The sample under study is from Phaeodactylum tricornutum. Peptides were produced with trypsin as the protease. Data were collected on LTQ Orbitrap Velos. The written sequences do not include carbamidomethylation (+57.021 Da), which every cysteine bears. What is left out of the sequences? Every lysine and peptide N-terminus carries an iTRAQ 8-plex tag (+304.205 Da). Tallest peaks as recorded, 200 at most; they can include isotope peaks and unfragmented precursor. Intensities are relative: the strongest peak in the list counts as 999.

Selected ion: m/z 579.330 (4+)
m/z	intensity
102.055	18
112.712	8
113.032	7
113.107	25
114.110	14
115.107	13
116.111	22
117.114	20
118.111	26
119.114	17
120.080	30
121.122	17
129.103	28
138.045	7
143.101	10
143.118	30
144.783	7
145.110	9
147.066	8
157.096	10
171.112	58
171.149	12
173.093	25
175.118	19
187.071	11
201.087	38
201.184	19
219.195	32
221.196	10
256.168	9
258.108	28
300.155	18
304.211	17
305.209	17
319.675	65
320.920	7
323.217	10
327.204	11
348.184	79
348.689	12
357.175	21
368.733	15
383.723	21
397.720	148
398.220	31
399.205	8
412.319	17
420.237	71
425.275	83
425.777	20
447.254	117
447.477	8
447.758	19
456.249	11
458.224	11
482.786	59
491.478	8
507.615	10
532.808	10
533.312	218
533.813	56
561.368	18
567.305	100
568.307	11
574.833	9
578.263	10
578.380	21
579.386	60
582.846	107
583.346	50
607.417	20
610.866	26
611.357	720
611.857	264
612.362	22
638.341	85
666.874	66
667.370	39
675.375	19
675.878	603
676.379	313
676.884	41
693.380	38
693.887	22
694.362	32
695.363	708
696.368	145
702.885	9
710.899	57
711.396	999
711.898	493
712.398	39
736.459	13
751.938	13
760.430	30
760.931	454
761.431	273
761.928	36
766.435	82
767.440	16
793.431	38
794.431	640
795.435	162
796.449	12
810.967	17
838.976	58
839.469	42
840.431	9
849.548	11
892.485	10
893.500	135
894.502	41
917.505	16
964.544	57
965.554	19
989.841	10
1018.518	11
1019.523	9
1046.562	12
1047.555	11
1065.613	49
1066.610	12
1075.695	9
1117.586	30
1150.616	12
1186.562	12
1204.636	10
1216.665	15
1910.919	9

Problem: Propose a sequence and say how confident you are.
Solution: {"DFAGVVAEGVTDIEKR": 0.99}

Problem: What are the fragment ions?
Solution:
175.118: y1
607.417: y2
304.211: y2++
736.459: y3
368.733: y3++
849.548: y4
425.275: y4++
482.786: y5++
1065.613: y6
533.312: y6++
582.846: y7++
611.357: y8++
675.878: y9++
711.396: y10++
760.931: y11++
838.976: y13++
420.237: b1
567.305: b2
638.341: b3
695.363: b4
794.431: b5
893.500: b6
964.544: b7
666.874: y9-H2O++
702.885: y10-NH3++
667.370: a4
766.435: a5
129.103: internal GV-CO
143.118: internal VA-CO
157.096: internal GV
171.112: internal VA
173.093: internal AE-CO
187.071: internal EG
201.087: internal AE
258.108: internal AEG
300.155: internal VAE
327.204: internal AGVV
357.175: internal VAEG
102.055: Imm-E
305.209: whole tag
113.107: tag reporter
114.110: tag reporter
115.107: tag reporter
116.111: tag reporter
117.114: tag reporter
118.111: tag reporter
119.114: tag reporter
121.122: tag reporter
425.777: y4++ M+1
533.813: y6++ M+1
568.307: b2 M+1
583.346: y7++ M+1
611.857: y8++ M+1
612.362: y8++ M+2
676.379: y9++ M+1
676.884: y9++ M+2
696.368: b4 M+1
711.898: y10++ M+1
712.398: y10++ M+2
761.431: y11++ M+1
761.928: y11++ M+2
767.440: a5 M+1
795.435: b5 M+1
894.502: b6 M+1
965.554: b7 M+1
1066.610: y6 M+1

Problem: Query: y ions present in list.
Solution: y1, y2, y3, y4, y5, y6, y7, y8, y9, y10, y11 and y13.

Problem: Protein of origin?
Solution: NAD-dependent epimerase/dehydratase domain-containing protein (PTTT1_LOCUS33322, A0A8J9X8X2), residues 142 to 157.

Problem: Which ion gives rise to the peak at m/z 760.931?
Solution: What appears at m/z 760.931 is y11++, namely the last 11 residues (VAEGVTDIEKR), charge 2+.

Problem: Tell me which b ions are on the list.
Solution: b1, b2, b3, b4, b5, b6 and b7.